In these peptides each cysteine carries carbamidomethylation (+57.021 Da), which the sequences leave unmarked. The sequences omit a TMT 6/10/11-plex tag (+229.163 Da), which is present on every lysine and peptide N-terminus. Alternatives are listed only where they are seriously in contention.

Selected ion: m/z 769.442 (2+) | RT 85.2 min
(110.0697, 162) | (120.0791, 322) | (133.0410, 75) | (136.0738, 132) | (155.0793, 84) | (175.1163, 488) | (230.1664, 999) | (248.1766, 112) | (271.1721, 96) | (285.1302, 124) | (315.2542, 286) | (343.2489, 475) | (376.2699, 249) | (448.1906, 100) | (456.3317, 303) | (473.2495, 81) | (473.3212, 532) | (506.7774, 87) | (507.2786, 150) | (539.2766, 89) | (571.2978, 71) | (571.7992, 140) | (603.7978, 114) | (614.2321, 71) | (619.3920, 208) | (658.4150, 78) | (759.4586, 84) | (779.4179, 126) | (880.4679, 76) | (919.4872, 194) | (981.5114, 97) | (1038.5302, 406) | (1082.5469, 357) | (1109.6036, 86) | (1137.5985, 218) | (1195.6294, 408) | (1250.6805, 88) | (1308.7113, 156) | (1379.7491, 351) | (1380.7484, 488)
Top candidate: LLYCTTGVLLR (firm, 99%)
Modified residues: only the fixed ones | Elemental formula: C67[13C]4H121N16[15N]O18S | Explained intensity: 60% | Cleavages seen: 10 of 10 | Precursor neutral mass: 1536.869 Da | Residues the ladder does not order: none
Interpreted peaks: y1 +R = 175.1163; y6 = 658.4150; y7 +T = 759.4586; y8 +C = 919.4872; y9 +Y = 1082.5469; y10 +L = 1195.6294; b1 +L = 343.2489; b2 +L = 456.3317; b3 +Y = 619.3920; b4 +C = 779.4179; b5 +T = 880.4679; b6 +T = 981.5114; b7 +G = 1038.5302; b8 +V = 1137.5985; b9 +L = 1250.6805; y2-NH3 = 271.1721; a1 = 315.2542; a8 = 1109.6036; immonium C(cam) = 133.0410; immonium Y = 136.0738; tag ion = 230.1664

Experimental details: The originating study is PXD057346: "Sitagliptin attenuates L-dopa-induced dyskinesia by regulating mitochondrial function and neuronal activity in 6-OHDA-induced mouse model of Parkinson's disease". Species sampled: Mus musculus. The sample: run type: fraction series; material: striatum; mixed conditions: vehicle + L-dopa and sitagliptin + L-dopa; fraction: fraction 07. The proteins were cleaved with trypsin. These are HCD spectra acquired on Orbitrap Exploris 240.